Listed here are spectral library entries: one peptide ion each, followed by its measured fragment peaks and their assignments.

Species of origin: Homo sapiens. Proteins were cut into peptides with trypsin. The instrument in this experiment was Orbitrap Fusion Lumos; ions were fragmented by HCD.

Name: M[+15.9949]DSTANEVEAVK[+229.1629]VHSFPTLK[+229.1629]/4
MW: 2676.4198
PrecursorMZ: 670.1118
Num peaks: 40
110.071 19 H immonium
120.081 7 F immonium
178.329 22
199.071 15 b2-CH4SO
201.123 6
217.064 14
225.098 12 int. HS
230.170 35 tag ion
244.092 10 int. NE
263.069 33 b2
286.103 9 b3-CH4SO
343.162 7 int. NEV
344.235 15 y4 2+
350.102 7 b3
376.276 33 y1
457.333 7 int. VK[+229.1629]
489.360 22 y2
528.373 9 int. AVK[+229.1629]
590.406 19 y3
605.364 5 y12 3+
657.412 14 int. EAVK[+229.1629]
660.361 6
681.411 6 y14 3+
687.461 100 y4
719.756 10
756.480 15
757.975 14 y9 2+
777.119 6
807.507 7 y10 2+
834.529 27 y5
843.027 12 y11 2+
843.531 14 y11 2+ 13C
855.560 6
898.542 6 y12-H2O 2+
907.553 21 y12 2+
921.560 31 y6
957.086 7 y13 2+
957.582 10 y13 2+ 13C
1058.620 13 y7
1079.132 7
Reliability: firm

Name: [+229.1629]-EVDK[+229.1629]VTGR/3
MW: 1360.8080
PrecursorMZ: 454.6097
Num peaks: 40
110.071 12
158.092 17 y1-NH3
175.119 40 y1
178.331 16
183.113 12
230.170 84 tag ion
316.162 8 y3-NH3
331.219 9 a1
333.189 7 y3
359.213 20 b1
376.276 12
395.261 48 y5 2+
439.937 12
452.774 8 y6 2+
458.281 13 b2
465.787 50 b4 2+
501.323 29
502.308 25 y7 2+
515.321 23 b5 2+
519.231 13
543.833 7
551.845 10
556.840 8 b6-H2O 2+
565.842 11 b6 2+
566.830 18
573.309 40 b3
594.346 23
595.339 21
602.348 14
602.848 52
603.351 93
603.853 100
633.391 12
751.408 10
1031.543 11
1034.556 7
1047.560 16
1049.567 21
1051.580 27
1053.571 11
Reliability: firm

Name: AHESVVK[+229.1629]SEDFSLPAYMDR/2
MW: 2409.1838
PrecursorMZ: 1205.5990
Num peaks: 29
133.952 15
148.830 61
175.118 54 y1
178.318 40
178.337 35
181.109 13 a2
209.102 39 b2
217.761 12
229.682 12
230.168 28 tag ion
332.160 15 int. PAY
338.143 28 b3
425.176 18 b4
450.267 29
506.235 23 b5-H2O
584.245 15 y4
626.273 15
643.300 19
752.333 68 y6
829.921 14 b13 2+
943.981 20 y14 2+
980.557 20 b7
1037.013 40 y16 2+
1099.509 100 y9
1101.533 33 y17 2+
1196.584 48 precursor-H2O 2+
1214.535 18 y10
1311.664 25 b10
1430.614 36 y12
Reliability: firm